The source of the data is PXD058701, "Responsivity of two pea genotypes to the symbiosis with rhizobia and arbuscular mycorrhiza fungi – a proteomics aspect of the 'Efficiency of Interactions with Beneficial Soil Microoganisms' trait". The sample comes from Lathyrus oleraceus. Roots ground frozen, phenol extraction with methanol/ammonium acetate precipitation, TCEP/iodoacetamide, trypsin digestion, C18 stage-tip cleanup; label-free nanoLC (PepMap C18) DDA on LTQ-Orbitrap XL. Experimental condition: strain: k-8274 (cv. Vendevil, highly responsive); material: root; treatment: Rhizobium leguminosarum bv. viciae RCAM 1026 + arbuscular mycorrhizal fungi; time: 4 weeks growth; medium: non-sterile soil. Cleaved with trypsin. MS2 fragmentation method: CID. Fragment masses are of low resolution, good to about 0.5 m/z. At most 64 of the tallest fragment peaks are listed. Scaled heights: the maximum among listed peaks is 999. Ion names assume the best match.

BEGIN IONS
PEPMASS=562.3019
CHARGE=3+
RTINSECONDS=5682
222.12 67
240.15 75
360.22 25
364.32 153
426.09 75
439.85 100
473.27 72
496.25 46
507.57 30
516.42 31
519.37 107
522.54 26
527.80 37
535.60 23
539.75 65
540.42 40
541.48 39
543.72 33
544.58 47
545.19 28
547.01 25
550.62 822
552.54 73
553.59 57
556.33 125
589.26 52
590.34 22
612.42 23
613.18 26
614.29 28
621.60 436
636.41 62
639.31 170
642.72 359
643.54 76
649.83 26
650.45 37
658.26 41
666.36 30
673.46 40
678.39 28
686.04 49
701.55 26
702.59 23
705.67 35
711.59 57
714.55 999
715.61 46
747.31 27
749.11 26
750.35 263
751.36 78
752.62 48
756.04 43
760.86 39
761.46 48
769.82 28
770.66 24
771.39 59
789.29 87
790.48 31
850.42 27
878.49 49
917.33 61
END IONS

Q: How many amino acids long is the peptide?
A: 14 residues.

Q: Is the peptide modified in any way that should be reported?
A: No, none to report.

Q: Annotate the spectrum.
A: y3 (360.22), y4 (473.27), y5 (636.41), y6 (750.35), y7 (878.49), y7^2 (439.85), y10^2 (621.60), y12^2 (714.55), y13^3 (519.37), b7-H2O (789.29), precursor-H2O^3 (556.33), y6 13C (751.36), b7-H2O 13C (790.48)

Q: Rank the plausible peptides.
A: {"EKGEYSIKNYLNVK": 0.99}

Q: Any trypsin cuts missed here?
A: Cleavage did not occur after K2 and K8; the total is 2.

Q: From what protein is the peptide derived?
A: aldehyde dehydrogenase (NAD(+)) (KIW84_043710, A0A9D5APG0, Pisum sativum), residues 516 to 529; number of other genes with the same peptide: 4.